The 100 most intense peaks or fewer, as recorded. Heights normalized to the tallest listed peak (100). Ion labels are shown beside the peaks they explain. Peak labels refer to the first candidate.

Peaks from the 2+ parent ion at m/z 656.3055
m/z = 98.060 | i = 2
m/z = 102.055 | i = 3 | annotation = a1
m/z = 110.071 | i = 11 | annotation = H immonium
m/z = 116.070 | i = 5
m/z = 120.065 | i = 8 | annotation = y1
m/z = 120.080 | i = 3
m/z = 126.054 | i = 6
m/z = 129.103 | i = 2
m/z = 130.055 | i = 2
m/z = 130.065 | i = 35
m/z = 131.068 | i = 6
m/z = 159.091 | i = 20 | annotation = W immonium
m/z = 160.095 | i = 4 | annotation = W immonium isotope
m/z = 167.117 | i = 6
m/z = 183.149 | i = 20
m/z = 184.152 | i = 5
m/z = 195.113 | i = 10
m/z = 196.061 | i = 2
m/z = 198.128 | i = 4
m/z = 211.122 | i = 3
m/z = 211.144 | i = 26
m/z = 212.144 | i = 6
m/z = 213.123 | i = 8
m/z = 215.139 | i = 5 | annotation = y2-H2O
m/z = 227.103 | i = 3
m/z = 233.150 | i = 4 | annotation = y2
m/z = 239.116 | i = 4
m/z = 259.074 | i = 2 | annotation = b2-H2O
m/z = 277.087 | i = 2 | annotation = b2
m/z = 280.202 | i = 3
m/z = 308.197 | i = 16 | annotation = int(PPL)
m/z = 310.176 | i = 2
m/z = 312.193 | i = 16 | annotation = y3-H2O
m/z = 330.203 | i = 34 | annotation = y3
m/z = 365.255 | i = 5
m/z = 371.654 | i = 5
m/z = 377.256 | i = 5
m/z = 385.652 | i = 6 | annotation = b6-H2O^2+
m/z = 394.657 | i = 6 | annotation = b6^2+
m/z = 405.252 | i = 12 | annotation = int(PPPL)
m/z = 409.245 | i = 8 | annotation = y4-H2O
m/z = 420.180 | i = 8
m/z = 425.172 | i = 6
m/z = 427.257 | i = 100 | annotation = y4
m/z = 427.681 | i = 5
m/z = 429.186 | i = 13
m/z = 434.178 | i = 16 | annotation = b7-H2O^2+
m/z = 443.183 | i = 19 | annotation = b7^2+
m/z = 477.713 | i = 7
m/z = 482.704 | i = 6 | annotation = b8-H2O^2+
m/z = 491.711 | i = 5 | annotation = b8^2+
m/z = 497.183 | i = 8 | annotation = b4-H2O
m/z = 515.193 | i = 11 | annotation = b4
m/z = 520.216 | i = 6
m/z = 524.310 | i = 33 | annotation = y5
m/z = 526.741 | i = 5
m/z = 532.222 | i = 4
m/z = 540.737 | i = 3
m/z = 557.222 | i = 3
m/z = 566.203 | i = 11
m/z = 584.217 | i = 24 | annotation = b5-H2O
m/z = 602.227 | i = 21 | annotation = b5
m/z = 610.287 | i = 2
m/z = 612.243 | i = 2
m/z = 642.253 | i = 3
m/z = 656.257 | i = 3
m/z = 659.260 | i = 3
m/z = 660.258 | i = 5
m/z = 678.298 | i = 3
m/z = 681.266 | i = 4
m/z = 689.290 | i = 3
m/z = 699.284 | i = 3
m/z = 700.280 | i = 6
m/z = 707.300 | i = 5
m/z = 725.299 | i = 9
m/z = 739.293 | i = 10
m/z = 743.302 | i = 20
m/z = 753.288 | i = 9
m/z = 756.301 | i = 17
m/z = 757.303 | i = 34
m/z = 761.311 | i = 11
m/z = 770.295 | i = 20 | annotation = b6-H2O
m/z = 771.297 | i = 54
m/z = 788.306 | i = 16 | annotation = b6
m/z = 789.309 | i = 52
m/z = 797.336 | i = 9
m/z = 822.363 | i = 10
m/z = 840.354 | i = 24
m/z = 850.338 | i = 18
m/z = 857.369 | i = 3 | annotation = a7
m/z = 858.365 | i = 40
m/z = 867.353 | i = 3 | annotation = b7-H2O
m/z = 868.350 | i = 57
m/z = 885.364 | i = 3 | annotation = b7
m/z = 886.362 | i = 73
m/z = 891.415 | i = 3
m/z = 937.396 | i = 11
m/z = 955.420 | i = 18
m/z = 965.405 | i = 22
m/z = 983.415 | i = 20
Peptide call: EM[+15.9949]THSWPPPLT
ID confidence: near certain
Alternative assignments: n/a
PTMs: oxidation on M2
Calculated mass: 1310.5965 Da
Error: -0.1 ppm
Matched intensity: 35%
Cleavages seen: 8 of 10
Precursor neutral mass: 1310.596 Da
Order taken from the database: E1-M2, T3-H4

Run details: The biological source of the sample is Homo sapiens. The sample was digested using trypsin. The measurements were made on Orbitrap Fusion Lumos. Charge deconvolution was applied to those fragments whose charge was readable.